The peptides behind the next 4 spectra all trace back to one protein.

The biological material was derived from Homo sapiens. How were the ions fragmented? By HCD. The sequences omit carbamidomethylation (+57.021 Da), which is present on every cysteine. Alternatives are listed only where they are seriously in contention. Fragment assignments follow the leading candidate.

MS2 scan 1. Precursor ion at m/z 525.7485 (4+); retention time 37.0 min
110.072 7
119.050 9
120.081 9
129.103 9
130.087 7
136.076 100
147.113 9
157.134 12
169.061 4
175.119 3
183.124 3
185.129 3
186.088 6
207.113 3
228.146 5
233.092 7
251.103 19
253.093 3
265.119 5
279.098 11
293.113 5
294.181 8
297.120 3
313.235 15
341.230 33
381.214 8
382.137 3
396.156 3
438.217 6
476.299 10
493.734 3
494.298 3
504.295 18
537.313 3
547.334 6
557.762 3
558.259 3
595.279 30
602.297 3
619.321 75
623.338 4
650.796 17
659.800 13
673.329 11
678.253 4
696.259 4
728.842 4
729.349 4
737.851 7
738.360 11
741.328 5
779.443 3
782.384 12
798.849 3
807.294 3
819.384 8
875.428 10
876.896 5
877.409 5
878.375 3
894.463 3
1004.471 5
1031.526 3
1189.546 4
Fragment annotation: 147.11 y1; 294.18 y2; 381.21 y3; 494.30 y4; 623.34 y5; 875.43 y7; 438.22 y7++; 1004.47 y8; 1189.55 y10; 595.28 y10++; 659.80 y11++; 741.33 y12++; 798.85 y13++; 228.15 b2; 341.23 b3; 504.30 b4; 619.32 b5; 782.38 b6; 129.10 y1-H2O; 130.09 y1-NH3; 493.73 y8-H2O++; 557.76 y9-H2O++; 558.26 y9-NH3++; 650.80 y11-H2O++; 602.30 b5-NH3; 313.24 a3; 476.30 a4; 157.13 AL-CO internal; 185.13 AL internal; 186.09 GQ internal; 251.10 YD-CO internal; 253.09 HD internal; 265.12 YE-CO internal; 279.10 YD internal; 293.11 YE internal; 382.14 EHD internal; 110.07 Imm-H; 120.08 Imm-F; 136.08 Imm-Y
Possible identities:
1) RALYDYEGQEHDELSFK [high]

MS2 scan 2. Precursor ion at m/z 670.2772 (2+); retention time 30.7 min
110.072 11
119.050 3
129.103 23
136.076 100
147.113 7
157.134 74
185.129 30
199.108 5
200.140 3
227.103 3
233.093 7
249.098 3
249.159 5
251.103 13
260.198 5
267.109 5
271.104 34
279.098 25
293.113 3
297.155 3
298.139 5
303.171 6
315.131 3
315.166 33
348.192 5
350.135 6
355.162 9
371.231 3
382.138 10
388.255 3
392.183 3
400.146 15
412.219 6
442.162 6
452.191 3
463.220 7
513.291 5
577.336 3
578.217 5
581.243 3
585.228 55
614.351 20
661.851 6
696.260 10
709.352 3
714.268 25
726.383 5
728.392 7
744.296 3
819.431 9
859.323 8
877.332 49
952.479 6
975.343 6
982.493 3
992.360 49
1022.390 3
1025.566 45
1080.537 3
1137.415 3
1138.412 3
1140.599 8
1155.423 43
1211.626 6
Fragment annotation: 271.10 y2; 400.15 y3; 585.23 y5; 293.11 y5++; 714.27 y6; 877.33 y7; 992.36 y8; 1155.42 y9; 578.22 y9++; 185.13 b2; 348.19 b3; 463.22 b4; 382.14 y3-H2O; 696.26 y6-H2O; 859.32 y7-H2O; 975.34 y8-NH3; 1137.42 y9-H2O; 157.13 a2; 249.10 EH-H2O internal; 251.10 YD-CO internal; 267.11 EH internal; 279.10 YD internal; 315.13 EGQ internal; 350.14 YEG internal; 392.18 LYD internal; 442.16 YDY internal; 452.19 GQEH internal; 110.07 Imm-H; 136.08 Imm-Y; 1138.41 y9-H2O iso1
Possible identities:
1) ALYDYEGQEHD [high]

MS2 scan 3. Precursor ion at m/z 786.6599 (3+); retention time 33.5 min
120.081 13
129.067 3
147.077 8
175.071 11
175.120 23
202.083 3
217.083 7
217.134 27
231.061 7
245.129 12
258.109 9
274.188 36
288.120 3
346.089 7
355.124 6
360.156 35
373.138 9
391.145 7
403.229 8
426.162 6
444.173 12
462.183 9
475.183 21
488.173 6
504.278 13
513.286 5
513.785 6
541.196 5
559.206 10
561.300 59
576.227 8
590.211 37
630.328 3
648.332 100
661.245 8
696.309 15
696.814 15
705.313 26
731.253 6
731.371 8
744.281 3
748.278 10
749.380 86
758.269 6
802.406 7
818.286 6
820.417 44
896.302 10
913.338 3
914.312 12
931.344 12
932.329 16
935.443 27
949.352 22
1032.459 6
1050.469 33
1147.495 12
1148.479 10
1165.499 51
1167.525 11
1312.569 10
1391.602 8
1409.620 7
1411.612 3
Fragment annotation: 175.12 y1; 274.19 y2; 403.23 y3; 504.28 y4; 561.30 y5; 648.33 y6; 749.38 y7; 820.42 y8; 935.44 y9; 1050.47 y10; 1165.50 y11; 1312.57 y12; 1409.62 y13; 705.31 y13++; 175.07 b2; 391.15 b4; 462.18 b5; 576.23 b6; 748.28 b8; 949.35 b10; 731.37 y7-H2O; 802.41 y8-H2O; 1032.46 y10-H2O; 1147.50 y11-H2O; 1148.48 y11-NH3; 1391.60 y13-H2O; 696.31 y13-H2O++; 258.11 b3-H2O; 373.14 b4-H2O; 444.17 b5-H2O; 559.21 b6-NH3; 731.25 b8-NH3; 818.29 b9-NH3; 931.34 b10-H2O; 932.33 b10-NH3; 147.08 a2; 202.08 SN internal; 217.08 TD internal; 217.13 PF-CO internal; 231.06 DD internal; 245.13 PF internal; 288.12 TDA internal; 346.09 DDD internal; 360.16 PFD internal; 475.18 PFDD internal; 590.21 PFDDD internal; 661.25 PFDDDA internal; 120.08 Imm-F; 696.81 y13-H2O++ iso1
Possible identities:
1) SSTDANGDSNPFDDDATSGTEVR [high]

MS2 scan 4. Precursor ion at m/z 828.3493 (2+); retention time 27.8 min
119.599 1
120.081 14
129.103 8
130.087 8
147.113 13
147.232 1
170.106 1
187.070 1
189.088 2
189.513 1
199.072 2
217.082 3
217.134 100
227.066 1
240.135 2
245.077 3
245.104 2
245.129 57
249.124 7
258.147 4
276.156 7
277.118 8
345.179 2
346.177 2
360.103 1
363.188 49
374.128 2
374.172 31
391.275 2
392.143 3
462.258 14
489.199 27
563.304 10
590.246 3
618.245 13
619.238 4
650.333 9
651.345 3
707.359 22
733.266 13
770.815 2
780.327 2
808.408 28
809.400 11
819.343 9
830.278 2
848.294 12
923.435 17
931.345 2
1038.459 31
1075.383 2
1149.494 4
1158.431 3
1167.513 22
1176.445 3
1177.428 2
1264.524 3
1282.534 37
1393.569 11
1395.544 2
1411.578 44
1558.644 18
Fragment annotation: 147.11 y1; 276.16 y2; 363.19 y3; 462.26 y4; 563.30 y5; 650.33 y6; 707.36 y7; 808.41 y8; 923.44 y9; 1038.46 y10; 1167.51 y11; 1282.53 y12; 1411.58 y13; 1558.64 y14; 245.13 b2; 374.17 b3; 489.20 b4; 618.25 b5; 733.27 b6; 848.29 b7; 129.10 y1-H2O; 130.09 y1-NH3; 258.15 y2-H2O; 345.18 y3-H2O; 1149.49 y11-H2O; 1264.52 y12-H2O; 1393.57 y13-H2O; 770.82 y14-H2O++; 830.28 b7-H2O; 1075.38 b10-H2O; 1176.45 b11-H2O; 217.13 a2; 346.18 a3; 590.25 a5; 819.34 parent-H2O++; 189.09 ST internal; 199.07 DT-H2O internal; 217.08 DT internal; 227.07 ED-H2O internal; 245.08 ED internal; 249.12 FE-CO internal; 277.12 FE internal; 360.10 DED internal; 392.14 FED internal; 120.08 Imm-F
Possible identities:
1) PFEDEDDTGSTVSEK [high]

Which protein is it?
Protein kinase C and casein kinase substrate in neurons protein 2 (PACSIN2, Q9UNF0).

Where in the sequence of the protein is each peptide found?
PFEDEDDTGSTVSEK (363-377), SSTDANGDSNPFDDDATSGTEVR (408-430), RALYDYEGQEHDELSFK (432-448), ALYDYEGQEHD (433-443).

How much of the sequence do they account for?
Covered: 55 of 486 residues = 11%.